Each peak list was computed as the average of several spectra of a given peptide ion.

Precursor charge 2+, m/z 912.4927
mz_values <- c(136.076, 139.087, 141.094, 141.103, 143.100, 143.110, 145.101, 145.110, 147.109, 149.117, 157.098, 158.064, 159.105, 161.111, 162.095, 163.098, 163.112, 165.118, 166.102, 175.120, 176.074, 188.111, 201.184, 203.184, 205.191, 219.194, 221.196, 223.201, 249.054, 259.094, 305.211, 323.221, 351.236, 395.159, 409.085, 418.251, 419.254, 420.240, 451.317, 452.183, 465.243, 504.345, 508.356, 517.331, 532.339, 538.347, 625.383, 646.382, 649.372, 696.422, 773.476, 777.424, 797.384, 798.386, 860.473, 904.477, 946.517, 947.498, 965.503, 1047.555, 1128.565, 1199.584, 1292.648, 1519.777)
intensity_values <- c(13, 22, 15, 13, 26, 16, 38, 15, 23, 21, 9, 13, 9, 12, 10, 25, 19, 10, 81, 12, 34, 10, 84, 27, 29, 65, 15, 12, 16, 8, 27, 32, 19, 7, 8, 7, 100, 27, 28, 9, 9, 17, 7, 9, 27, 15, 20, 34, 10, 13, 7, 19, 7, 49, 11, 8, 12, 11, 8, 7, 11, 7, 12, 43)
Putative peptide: [iTRAQ8plex]-NINMTSYASSK[iTRAQ8plex]
Estimated confidence: secure, 99%
Molecular formula: C64[13C]14H130N20[15N]2O25S
Theoretical neutral mass: 1822.9709 Da
Protein match: 7alpha-hydroxysteroid dehydrogenase (hdhA, P0AET8)
Residues: 153-163
Matched peaks: b1 419.25; b3 646.38; y1 451.32; cleaved tag 305.21; b2 532.34; y3 625.38; b4 777.42; a2 504.35; y2 538.35; y4 696.42; Y immonium 136.08; y9 1292.65; y6 946.52; b6-H2O 947.50; b7 1128.57; b5-H2O 860.47; y6-NH3++ 465.24; b6 965.50; y7 1047.56; b8 1199.58

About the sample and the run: Species: Escherichia coli. Ions fragmented via HCD.